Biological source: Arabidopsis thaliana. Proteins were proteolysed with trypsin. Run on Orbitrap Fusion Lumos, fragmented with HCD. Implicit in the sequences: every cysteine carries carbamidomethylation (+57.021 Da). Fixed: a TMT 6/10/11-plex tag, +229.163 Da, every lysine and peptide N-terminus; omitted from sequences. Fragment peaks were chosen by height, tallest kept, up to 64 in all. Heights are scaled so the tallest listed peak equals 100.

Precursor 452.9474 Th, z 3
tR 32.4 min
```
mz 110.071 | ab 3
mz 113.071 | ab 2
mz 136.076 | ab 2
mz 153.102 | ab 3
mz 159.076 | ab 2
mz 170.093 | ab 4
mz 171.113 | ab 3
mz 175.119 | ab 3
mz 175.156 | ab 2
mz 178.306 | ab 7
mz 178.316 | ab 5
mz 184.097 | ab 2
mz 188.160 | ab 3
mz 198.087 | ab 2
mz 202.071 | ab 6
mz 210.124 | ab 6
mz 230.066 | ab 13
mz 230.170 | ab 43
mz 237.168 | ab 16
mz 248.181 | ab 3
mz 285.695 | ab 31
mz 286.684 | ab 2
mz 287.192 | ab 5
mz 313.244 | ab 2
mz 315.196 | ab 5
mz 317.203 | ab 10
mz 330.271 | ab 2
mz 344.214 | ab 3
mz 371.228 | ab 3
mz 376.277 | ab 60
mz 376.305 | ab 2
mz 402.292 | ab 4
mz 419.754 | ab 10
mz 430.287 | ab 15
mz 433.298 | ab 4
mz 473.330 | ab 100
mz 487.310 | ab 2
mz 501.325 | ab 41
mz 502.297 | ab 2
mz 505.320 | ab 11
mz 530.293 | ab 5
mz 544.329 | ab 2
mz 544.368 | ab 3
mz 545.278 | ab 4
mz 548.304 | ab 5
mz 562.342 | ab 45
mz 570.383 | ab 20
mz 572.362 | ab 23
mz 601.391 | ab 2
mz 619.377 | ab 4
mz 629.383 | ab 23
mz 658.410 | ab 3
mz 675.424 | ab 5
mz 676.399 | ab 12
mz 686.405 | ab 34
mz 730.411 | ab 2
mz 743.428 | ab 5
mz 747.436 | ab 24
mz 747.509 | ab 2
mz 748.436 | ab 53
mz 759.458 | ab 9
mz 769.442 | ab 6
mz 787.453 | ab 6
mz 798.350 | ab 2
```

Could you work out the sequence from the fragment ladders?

In neutral form, the 3+ precursor at m/z 452.9474 has a mass of 1355.820 Da.

y series | from C-terminus | start H2O + H+ (19.018):
y1 376.277: +357.259 = K(+229.16)
y2 473.330: +97.053 = P
y3 570.383: +97.053 = P
Last y -> MH+ (whole peptide): 786.44 = an unassigned stretch

b ladder (N-terminus first), start = proton (1.007):
b1 317.203: +316.196 = S with the terminal +229.16
b2 430.287: +113.084 = L/I
b3 501.325: +71.038 = A
b4 572.362: +71.037 = A
b5 629.383: +57.021 = G
b6 686.405: +57.022 = G
b7 787.453: +101.048 = T
Beyond the last b ion, up to the whole peptide (MH+, less water): 551.36 = an unassigned stretch

It matches SLAAGGTPPK, which is 1355.818 Da by calculation. Telling L from I takes more than these masses.

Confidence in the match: 99%
Peak assignments: 159.076: GT internal | 230.170: tag ion | 237.168: y2 2+ | 285.695: y3 2+ | 317.203: b1 | 376.277: y1 | 402.292: a2 | 419.754: y7-H2O 2+ | 430.287: b2 | 473.330: y2 | 501.325: b3 | 544.368: a4 | 570.383: y3 | 572.362: b4 | 601.391: a5 | 629.383: b5 | 658.410: a6 | 686.405: b6 | 759.458: a7 | 769.442: b7-H2O | 787.453: b7